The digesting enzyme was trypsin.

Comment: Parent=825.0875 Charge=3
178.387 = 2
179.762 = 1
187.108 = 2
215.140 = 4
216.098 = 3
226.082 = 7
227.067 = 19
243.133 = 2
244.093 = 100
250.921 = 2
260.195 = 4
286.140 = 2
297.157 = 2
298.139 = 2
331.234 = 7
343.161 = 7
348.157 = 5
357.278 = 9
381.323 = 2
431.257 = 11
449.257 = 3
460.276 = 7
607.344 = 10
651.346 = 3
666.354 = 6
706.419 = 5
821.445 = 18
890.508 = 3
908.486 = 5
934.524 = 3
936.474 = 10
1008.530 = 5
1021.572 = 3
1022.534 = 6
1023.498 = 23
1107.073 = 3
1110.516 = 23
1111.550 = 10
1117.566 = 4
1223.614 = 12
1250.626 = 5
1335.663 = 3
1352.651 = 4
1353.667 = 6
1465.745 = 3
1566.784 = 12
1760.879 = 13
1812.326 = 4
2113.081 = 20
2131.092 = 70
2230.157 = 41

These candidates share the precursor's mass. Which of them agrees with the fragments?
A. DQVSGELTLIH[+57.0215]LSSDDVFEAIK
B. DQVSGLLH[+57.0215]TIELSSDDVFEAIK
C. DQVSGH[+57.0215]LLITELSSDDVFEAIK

Which one? B, DQVSGLLH[+57.0215]TIELSSDDVFEAIK. b and y ion matches: 16 for A, 20 for B and 18 for C.

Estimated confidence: 85%
Interpreted peaks: {"260.195": "y2 +IK", "331.234": "y3 +A", "460.276": "y4 +E", "607.344": "y5 +F", "706.419": "y6 +V", "821.445": "y7 +D", "936.474": "y8 +D", "1023.498": "y9 +S", "1110.516": "y10 +S", "1223.614": "y11 +L", "1352.651": "y12 +E", "1465.745": "y13 +I", "1566.784": "y14 +T", "1760.879": "y15 +H[+57.0215]", "1022.534": "y18^2 +GLL", "2131.092": "y19 +S", "2230.157": "y20 +V", "244.093": "b2 +DQ", "343.161": "b3 +V", "1250.626": "b11", "2113.081": "y19-H2O", "1107.073": "y20-NH3^2", "226.082": "b2-H2O", "227.067": "b2-NH3", "216.098": "a2", "187.108": "internal VS", "215.140": "internal TI", "243.133": "internal IE", "348.157": "internal FEA"}